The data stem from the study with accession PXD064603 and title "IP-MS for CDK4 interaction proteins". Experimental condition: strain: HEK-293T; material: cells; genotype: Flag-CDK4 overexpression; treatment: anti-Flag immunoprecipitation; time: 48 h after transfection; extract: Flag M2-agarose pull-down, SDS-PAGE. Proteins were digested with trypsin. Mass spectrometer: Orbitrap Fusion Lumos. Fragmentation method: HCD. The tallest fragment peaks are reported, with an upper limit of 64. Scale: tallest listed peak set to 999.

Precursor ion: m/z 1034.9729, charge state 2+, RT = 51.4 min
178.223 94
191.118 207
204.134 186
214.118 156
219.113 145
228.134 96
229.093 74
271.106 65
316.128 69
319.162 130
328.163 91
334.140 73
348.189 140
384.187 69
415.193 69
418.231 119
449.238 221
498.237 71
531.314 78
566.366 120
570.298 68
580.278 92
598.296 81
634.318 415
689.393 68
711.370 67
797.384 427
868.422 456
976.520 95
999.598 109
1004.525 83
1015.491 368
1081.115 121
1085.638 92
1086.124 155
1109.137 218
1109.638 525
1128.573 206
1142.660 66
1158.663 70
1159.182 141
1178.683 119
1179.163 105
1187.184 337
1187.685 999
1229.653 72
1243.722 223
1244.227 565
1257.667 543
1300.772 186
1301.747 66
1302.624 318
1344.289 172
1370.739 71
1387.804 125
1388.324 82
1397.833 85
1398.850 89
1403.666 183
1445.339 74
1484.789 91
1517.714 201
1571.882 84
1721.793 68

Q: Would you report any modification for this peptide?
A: Yes, record propionamide on C8.

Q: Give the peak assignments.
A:
y2 204.13
y4 348.19
y5 449.24
y7 634.32
y8 797.38
y9 868.42
y10 1015.49
y11 1128.57
y12 1302.62
y13 1403.67
y14 1517.71
b2 219.11
a2 191.12
internal FEG-H2O 316.13
internal FEG 334.14

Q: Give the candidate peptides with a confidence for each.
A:
- AFEGFNTC[Propionamide]LFAYGQTGSGK: fairly confident

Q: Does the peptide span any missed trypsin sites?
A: Missed cleavages: none.

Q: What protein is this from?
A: Kinesin-like protein KIF14 (KIF14, Q15058), residues 435 to 453.

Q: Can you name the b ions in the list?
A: b2.